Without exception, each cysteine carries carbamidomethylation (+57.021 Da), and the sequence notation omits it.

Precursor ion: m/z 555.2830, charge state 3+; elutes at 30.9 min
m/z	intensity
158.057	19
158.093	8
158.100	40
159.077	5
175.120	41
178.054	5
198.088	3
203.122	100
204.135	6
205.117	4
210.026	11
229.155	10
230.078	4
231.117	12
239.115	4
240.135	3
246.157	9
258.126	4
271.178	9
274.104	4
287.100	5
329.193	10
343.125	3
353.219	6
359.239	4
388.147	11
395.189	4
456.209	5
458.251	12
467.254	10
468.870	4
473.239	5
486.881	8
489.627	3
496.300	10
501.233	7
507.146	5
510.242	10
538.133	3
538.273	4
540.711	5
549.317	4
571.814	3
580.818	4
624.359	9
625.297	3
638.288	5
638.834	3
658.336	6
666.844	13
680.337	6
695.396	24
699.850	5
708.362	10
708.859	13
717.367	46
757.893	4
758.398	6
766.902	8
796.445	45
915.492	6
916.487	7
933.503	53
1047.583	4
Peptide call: MVTGDNIHTAQHIAR, 99%
Molecular formula: C69H114N24O22S | Monoisotopic mass: 1662.8260 Da | Mass error: +0.7 ppm | Bonds covered: 12 of 14 | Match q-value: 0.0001
Interpreted peaks:
y1+: 175.120
y2+: 246.157
y3+: 359.239
y4+: 496.300
y5+: 624.359
y6+: 695.396
y7+: 796.445
y8+: 933.503
y8++: 467.254
y10++: 580.818
y12++: 666.844
y13++: 717.367
y14++: 766.902
b2+: 231.117
y1-NH3+: 158.093
y8-H2O+: 915.492
y8-H2O++: 458.251
y10-H2O++: 571.814
y12-NH3++: 658.336
y13-H2O++: 708.362
y13-NH3++: 708.859
y14-H2O++: 757.893
a2+: 203.122
TG internal: 159.077
DN internal: 230.078
HT internal: 239.115
TGD internal: 274.104
GDN internal: 287.100
TGDN internal: 388.147
y14-H2O++ isotope: 758.398
y8-H2O+ isotope: 916.487

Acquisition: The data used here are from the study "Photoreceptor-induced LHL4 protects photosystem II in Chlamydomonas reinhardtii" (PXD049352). The analysed material came from Chlamydomonas reinhardtii. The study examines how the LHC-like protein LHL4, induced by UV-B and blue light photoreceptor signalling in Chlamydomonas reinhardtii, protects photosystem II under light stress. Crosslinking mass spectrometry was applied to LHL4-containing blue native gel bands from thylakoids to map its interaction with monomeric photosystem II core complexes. Protease used: trypsin. Mass spectrometer used: Orbitrap Exploris 480.